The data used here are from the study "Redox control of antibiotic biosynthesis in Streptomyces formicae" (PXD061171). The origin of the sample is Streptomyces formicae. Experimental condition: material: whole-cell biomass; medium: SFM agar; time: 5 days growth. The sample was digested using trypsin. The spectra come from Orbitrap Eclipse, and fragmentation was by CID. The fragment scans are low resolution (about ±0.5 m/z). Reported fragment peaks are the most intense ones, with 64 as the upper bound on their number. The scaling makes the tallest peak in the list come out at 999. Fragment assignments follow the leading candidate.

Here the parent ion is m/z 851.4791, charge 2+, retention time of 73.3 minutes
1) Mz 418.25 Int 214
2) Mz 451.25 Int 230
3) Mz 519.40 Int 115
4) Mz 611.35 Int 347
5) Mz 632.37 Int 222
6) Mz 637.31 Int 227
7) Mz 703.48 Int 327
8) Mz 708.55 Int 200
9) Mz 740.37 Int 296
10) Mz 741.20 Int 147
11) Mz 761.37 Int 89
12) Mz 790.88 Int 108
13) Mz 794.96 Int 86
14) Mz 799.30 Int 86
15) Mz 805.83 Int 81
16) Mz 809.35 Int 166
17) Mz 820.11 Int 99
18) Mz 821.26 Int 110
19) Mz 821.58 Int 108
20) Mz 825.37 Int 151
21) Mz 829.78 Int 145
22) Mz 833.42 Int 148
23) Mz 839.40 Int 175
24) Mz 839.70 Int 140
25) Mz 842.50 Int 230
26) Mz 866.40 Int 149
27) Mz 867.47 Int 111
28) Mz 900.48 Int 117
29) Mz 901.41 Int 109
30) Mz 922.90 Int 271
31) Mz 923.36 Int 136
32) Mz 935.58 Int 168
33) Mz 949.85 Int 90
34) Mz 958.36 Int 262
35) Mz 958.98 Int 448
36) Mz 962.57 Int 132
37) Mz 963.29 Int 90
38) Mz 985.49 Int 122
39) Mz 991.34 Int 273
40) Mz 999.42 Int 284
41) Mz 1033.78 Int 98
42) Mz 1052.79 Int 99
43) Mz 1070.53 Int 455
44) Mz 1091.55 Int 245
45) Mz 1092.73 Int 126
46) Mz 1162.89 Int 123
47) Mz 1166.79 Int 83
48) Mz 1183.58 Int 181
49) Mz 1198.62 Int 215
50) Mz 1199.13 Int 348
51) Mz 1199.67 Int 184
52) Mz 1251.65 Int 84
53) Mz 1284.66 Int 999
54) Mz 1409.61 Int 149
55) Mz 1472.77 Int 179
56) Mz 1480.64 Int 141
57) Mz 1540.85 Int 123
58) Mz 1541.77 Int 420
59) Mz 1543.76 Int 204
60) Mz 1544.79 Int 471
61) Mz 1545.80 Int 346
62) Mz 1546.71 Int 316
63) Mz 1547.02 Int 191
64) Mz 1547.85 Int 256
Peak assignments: 451.25 y1 +K(tmtpro), 611.35 y2 +C(cam), 740.37 y3 +E, 839.40 y4 +V, 999.42 y5 +C(cam), 1070.53 y6 +A, 1183.58 y7 +L, 1284.66 y8 +T, 418.25 b1 +(tmtpro)-I, 519.40 b2 +T, 632.37 b3 +L, 703.48 b4 +A, 962.57 b6 +C(cam)V, 1091.55 b7 +E, 1251.65 b8 +C(cam), 842.50 p-H2O++, 741.20 y3 M+1, 1092.73 b7 M+1
Interpretation: (tmtpro)-ITLAC(cam)VEC(cam)K(tmtpro)
Posterior probability: 99%
PTMs: a TMTpro tag on the N-terminus, carbamidomethylation on C5, carbamidomethylation on C8 and a TMTpro tag on K9
Elemental formula: C61[13C]14H130N14[15N]4O21S2
Share of listed intensity explained: 37%
Bond coverage: 8 of 8
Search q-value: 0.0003
Protein: Large ribosomal subunit protein bL33 (rpmG, A0A291QE50)
Stretches of unproven order: none